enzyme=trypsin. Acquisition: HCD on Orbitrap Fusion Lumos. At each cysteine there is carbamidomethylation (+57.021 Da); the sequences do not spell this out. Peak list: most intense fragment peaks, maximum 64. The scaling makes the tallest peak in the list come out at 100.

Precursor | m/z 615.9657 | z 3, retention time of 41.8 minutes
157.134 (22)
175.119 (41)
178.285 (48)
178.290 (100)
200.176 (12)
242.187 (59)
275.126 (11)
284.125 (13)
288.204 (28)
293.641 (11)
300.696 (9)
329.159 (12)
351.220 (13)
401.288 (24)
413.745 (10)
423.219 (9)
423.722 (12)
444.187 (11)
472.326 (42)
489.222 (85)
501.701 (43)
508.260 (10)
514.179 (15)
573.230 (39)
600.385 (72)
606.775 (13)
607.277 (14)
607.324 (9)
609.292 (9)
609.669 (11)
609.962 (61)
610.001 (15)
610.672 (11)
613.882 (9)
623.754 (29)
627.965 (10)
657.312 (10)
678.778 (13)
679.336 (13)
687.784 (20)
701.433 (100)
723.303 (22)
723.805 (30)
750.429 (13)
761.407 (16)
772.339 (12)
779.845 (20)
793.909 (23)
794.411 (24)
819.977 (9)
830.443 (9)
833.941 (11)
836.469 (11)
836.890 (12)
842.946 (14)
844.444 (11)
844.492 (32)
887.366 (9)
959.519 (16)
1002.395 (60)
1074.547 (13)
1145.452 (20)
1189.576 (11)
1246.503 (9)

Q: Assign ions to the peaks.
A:
mz,ion
175.119,y1
275.126,b2
284.125,internal-PAD
288.204,y2
293.641,b5^2
300.696,y5^2
329.159,b6^2
351.220,y6^2
401.288,y3
413.745,y7-H2O^2
444.187,b8^2
472.326,y4
489.222,b4
501.701,b9^2
514.179,internal-PADDD
573.230,b10^2
600.385,y5
609.962,parent-H2O^3
623.754,b11^2
657.312,b6
678.778,b12-H2O^2
679.336,y12^2
687.784,b12^2
701.433,y6
723.303,b13^2
723.805,b13^2 isotope
772.339,b7
779.845,b14^2
844.492,y7
887.366,b8
959.519,y8
1002.395,b9
1074.547,y9
1145.452,b10
1189.576,y10
1246.503,b11

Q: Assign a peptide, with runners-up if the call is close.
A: HHDVPADDDE[Methyl]TQALLR
Est. probability: 90%

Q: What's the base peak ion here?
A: It is y6 at m/z 701.433: the last 6 residues (TQALLR), charge 1+.